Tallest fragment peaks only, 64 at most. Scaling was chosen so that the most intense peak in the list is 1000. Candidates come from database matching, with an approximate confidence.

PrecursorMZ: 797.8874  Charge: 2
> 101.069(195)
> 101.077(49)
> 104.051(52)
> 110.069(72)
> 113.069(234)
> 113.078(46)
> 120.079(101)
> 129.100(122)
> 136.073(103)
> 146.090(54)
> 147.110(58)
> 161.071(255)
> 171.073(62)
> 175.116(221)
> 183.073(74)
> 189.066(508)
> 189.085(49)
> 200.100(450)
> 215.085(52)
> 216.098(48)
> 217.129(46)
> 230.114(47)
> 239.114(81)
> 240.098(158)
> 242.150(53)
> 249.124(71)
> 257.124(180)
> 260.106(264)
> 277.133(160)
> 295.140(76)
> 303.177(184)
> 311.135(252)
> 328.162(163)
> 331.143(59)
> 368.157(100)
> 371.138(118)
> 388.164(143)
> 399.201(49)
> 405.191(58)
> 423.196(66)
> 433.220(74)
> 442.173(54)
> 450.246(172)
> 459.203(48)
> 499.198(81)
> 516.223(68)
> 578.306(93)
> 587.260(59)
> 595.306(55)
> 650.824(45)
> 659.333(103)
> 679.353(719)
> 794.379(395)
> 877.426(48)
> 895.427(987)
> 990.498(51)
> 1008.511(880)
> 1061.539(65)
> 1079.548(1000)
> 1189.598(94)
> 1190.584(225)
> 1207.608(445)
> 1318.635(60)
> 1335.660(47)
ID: GMAQQALTDTQFGAR (near certain, 99%)
Mods: none; Formula: C66H107N21O23S; Monoisotopic mass: 1593.7569 Da; Mass error: +2.1 ppm; Bond coverage: 10 of 14
Peak annotations: immonium M = 104.05 | immonium F = 120.08 | TQ internal = 230.11 | QQ internal = 257.12 | b3 = 260.11 | y3 = 303.18 | AQQ internal = 328.16 | MAQ internal = 331.14 | b4-NH3 = 371.14 | b4 = 388.16 | AQQA internal = 399.20 | y4-NH3 = 433.22 | y4 = 450.25 | MAQQ internal = 459.20 | b5-NH3 = 499.20 | b5 = 516.22 | y5 = 578.31 | b6 = 587.26 | y11-H2O^2+ = 595.31 | y12-H2O^2+ = 659.33 | y6 = 679.35 | y7 = 794.38 | y8 = 895.43 | y9-H2O = 990.50 | y9 = 1008.51 | y10-H2O = 1061.54 | y10 = 1079.55 | y11-H2O = 1189.60 | y11-NH3 = 1190.58 | y11 = 1207.61 | y12-NH3 = 1318.64 | y12 = 1335.66

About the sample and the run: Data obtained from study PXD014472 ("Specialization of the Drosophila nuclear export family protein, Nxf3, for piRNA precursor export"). Sample origin: Drosophila melanogaster. The study asks how piRNA precursors from dual-strand clusters in Drosophila ovaries are exported from the nucleus, and identifies Bootlegger and Nxf3 as required factors. Nxf3 was immunoprecipitated from wild-type ovaries and its co-purifying proteins were identified by mass spectrometry. Recorded for this sample: strain: w1118; material: ovary; genotype: wild type (control); time: 3-5 days old; treatment: Nxf3 immunoprecipitation; extract: anti-Nxf3 immunoprecipitate, on-bead trypsin digest. The protein sample was treated with trypsin for digestion. The mass spectrometer used was Q Exactive HF, with HCD as the fragmentation method.